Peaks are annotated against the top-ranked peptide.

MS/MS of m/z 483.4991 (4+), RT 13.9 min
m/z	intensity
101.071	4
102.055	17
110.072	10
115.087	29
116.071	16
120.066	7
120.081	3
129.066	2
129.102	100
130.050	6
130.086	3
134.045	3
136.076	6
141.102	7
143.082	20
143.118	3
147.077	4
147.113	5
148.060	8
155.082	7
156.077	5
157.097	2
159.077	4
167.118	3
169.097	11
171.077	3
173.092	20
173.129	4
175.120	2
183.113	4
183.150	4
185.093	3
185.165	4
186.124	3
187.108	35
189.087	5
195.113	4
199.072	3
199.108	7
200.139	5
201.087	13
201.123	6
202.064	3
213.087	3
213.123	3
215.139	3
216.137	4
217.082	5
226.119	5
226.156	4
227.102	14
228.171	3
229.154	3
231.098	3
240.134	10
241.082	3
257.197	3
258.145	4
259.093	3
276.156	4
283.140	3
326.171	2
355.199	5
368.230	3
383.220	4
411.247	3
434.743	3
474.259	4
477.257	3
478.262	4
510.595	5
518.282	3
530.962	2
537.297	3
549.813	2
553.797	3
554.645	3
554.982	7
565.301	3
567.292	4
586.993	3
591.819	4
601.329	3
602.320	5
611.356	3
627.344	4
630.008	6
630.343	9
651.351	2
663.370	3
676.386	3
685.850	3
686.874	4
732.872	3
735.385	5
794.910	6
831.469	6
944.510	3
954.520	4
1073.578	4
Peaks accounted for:
102.055 → y1-H2O
115.087 → a2
120.066 → y1
143.082 → b2
186.124 → a3
201.123 → y2-H2O
537.297 → y10(2+)
686.874 → y13(2+)
794.910 → y15(2+)
1073.578 → y10
Hits: {"AAAESEGNKPSADKVKEVT": "90%"}
Modified residues: none | Calculated monoisotopic mass: 1929.9643 Da | Share of listed intensity explained: 15% | Backbone bonds with an ion: 5 of 18 | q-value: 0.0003 | Source protein: [histone H3]-lysine(4) N-trimethyltransferase (W0M2F7) | Location: 290-308 | Order taken from the database: A3-E4, S5-E6, G7-K9, P10-V18

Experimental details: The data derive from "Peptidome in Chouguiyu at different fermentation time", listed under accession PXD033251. The sample under study is from Siniperca chuatsi. The study profiles the peptidome of Chouguiyu, a traditional fermented mandarin fish, after 0, 4 and 8 days of fermentation, with three samples per time point. It aims to identify ACE inhibitory peptides, their precursor proteins, and the microbes whose proteases may form them. Sample details: material: fermented fish (Chouguiyu); treatment: spontaneous fermentation; time: 8 days fermentation; extract: peptide extract (0.01 M HCl, ethanol deproteinised). Digestion protocol: none (no protease). Note that the data were acquired on Q Exactive HF with HCD fragmentation.